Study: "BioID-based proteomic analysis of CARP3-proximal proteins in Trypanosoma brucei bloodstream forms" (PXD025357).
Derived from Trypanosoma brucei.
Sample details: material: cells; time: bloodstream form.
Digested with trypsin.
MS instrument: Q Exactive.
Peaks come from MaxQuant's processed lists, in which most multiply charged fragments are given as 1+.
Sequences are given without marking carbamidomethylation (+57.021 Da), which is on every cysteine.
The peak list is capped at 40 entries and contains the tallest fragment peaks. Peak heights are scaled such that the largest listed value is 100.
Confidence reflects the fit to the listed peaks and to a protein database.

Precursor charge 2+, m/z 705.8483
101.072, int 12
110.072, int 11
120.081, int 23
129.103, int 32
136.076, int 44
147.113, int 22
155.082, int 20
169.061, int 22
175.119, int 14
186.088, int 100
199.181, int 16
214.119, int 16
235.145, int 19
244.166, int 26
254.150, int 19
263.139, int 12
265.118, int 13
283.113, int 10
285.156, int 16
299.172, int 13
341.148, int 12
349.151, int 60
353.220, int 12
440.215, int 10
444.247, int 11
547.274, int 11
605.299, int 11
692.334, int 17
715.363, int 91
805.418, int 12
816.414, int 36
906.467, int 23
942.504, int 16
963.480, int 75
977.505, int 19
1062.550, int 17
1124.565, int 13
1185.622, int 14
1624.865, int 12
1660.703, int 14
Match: GQYVFTPAGDVEK, 99%
Modified residues: none
Calculated mass: 1409.6827 Da
Mass error: -0.5 ppm
Share of listed intensity explained: 63%
Observed mass: 1409.682 Da
Fragment matches:
- Imm-Q, 101.072
- Imm-F, 120.081
- y1-H2O, 129.103
- Imm-Y, 136.076
- y1, 147.113
- b2-NH3, 169.061
- b2, 186.088
- YV-CO internal, 235.145
- YV internal, 263.139
- PAGD internal, 341.148
- b3, 349.151
- PAGDV internal, 440.215
- y5, 547.274
- y7, 715.363
- y8, 816.414
- y9, 963.480
- y10, 1062.550